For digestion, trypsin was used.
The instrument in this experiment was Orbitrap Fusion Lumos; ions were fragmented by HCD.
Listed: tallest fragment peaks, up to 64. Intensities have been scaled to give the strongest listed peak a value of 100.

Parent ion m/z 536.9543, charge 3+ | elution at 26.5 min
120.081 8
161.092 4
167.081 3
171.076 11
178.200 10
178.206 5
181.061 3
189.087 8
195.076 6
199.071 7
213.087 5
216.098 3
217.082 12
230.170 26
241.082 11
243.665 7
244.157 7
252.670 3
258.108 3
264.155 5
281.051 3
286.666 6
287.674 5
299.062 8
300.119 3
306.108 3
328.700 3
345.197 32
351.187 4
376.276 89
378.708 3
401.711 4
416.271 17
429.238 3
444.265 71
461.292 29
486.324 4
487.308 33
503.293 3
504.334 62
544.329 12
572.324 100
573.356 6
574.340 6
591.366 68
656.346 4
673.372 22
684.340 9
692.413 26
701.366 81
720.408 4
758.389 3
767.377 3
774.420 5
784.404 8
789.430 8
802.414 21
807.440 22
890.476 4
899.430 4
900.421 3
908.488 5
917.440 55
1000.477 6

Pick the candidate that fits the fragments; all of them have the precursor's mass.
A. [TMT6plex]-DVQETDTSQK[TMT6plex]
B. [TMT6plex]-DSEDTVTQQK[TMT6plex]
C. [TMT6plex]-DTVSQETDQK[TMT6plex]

Candidate A: [TMT6plex]-DVQETDTSQK[TMT6plex]. The matched b and y ions number 13 for A, 4 for B and 5 for C.

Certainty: 99%
Interpreted peaks: 572.324 = b3, 376.276 = y1, 701.366 = b4, 444.265 = b2, 591.366 = y3, 504.334 = y2, 917.440 = b6, 487.308 = y2-NH3, 345.197 = b1, 230.170 = cleaved tag, 692.413 = y4, 673.372 = a4, 807.440 = y5, 802.414 = b5, 416.271 = a2, 544.329 = a3, 217.082 = internal TD, 171.076 = internal TS-H2O, 684.340 = b4-NH3, 789.430 = y5-H2O, 189.087 = internal TS, 784.404 = b5-H2O, 199.071 = internal TD-H2O, 244.157 = y2-NH3^2, 1000.477 = b7-H2O, 574.340 = y3-NH3, 573.356 = y3-H2O, 908.488 = y6, 287.674 = y3-NH3^2, 774.420 = a5, 899.430 = b6-H2O, 486.324 = y2-H2O, 890.476 = y6-H2O, 161.092 = internal TS-CO, 258.108 = internal QE, 216.098 = internal SQ, 252.670 = y2^2, 900.421 = b6-NH3